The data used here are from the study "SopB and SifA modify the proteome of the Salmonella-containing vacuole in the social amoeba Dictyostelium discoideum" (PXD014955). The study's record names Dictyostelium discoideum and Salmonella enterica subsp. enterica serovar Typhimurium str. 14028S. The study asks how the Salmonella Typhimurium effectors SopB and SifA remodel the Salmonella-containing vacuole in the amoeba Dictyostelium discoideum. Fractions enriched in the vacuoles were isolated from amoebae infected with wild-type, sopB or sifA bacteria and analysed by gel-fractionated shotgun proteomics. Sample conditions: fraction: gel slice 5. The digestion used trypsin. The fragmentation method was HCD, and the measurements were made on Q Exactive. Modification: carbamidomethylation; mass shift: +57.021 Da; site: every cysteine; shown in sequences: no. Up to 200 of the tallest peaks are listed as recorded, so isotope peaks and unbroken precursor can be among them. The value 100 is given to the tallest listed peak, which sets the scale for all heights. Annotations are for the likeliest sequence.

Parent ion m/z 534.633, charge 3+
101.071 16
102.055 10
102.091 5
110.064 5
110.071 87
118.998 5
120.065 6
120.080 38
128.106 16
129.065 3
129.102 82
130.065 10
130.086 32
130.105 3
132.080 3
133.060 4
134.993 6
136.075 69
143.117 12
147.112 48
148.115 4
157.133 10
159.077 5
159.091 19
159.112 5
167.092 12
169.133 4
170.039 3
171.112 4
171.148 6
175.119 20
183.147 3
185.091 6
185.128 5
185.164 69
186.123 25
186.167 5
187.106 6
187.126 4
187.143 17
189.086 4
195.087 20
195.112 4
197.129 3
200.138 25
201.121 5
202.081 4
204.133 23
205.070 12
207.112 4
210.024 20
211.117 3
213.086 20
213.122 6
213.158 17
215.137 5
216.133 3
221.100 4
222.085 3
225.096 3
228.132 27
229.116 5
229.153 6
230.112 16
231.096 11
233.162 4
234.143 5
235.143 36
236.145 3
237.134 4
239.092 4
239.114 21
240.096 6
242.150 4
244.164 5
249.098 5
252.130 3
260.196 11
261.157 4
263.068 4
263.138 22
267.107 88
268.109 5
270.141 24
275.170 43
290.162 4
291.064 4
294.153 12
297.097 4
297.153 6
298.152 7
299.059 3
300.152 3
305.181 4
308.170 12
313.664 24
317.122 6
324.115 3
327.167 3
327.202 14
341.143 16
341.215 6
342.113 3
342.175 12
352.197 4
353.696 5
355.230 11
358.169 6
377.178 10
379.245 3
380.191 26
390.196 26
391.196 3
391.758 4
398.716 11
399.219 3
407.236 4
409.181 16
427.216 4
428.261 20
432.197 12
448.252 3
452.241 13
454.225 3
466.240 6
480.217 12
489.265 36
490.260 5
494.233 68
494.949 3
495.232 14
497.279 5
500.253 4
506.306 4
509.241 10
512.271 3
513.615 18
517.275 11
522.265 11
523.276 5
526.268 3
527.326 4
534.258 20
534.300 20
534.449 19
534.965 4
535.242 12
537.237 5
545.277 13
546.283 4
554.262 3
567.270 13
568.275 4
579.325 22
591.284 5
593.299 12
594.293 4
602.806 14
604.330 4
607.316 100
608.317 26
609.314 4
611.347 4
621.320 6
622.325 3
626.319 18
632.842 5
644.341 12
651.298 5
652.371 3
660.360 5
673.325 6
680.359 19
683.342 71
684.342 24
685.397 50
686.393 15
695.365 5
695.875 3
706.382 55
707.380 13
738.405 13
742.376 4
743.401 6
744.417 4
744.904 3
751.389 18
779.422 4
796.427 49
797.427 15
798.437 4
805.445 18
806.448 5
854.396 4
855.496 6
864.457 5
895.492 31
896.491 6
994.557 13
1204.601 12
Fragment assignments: 147.112: y1, 234.143: y2, 305.181: y3, 452.241: y4, 567.270: y5, 680.359: y6, 751.389: y7, 1204.601: y11, 602.806: y11^2, 695.365: y13^2, 744.904: y14^2, 213.158: b2, 738.405: b7, 129.102: y1-H2O, 130.086: y1-NH3, 216.133: y2-H2O, 545.277: y10-H2O^2, 594.293: y11-NH3^2, 185.164: a2, 101.071: imm. Q, 120.080: imm. F, 130.105: y1-H2O+i, 148.115: y1+i, 186.167: a2+i, 568.275: y5+i
Top hit: LVGKPDQLAIDFASK (99%)
Elemental formula: C73H120N18O22
Explained intensity: 17%
Cleavages seen: 11 of 14
From protein: Probable arginine--tRNA ligase, cytoplasmic (argS1, Q558Z0)
Protein positions: 49-63
Taxon: Dictyostelium discoideum